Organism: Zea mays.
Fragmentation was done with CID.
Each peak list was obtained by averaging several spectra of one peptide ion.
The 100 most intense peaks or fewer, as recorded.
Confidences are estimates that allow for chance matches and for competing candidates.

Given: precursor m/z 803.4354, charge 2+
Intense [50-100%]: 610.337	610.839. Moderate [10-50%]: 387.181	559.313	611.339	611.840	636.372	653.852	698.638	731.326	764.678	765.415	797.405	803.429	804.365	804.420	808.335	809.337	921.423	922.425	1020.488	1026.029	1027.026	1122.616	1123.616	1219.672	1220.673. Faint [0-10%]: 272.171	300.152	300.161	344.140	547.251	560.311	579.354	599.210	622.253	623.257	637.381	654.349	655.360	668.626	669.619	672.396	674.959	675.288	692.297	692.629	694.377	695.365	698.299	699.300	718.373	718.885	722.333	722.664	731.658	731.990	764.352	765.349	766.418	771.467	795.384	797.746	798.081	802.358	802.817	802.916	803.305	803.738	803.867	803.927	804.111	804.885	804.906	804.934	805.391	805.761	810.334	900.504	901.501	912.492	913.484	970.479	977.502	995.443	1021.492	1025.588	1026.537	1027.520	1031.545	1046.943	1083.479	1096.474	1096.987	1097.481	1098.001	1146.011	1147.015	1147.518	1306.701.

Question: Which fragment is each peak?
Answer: 272.17 is y2 +PR, 579.35 is y5 +PPL, 636.37 is y6 +G, 765.42 is y7 +E, 912.49 is y8 +F, 1122.62 is y10 +PL, 1219.67 is y11 +P, 610.34 is y11++, 1306.70 is y12 +S, 653.85 is y12++, 718.37 is y13++ +E, 300.15 is b3 +AVE, 387.18 is b4 +S, 694.38 is b7 +PPL, 970.48 is b9 +FE, 803.43 is prec++, 610.84 is y11++ 13C, 611.34 is y11++ 13C2, 611.84 is y11++ 13C3, 637.38 is y6 13C, 654.35 is y12++ 13C, 718.89 is y13++ 13C, 766.42 is y7 13C, 803.93 is prec++ 13C, 913.48 is y8 13C, 1123.62 is y10 13C, 1220.67 is y11 13C

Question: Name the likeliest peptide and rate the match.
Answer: AVESPPLFEGPPLPR (prob. 99%)

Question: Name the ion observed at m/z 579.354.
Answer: The signal at m/z 579.354 is annotated y5: the last 5 residues (PPLPR), charge 1+.

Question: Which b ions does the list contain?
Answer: b3, b4, b7 and b9.

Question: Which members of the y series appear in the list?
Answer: y2, y5, y6, y7, y8, y10, y11, y12 and y13.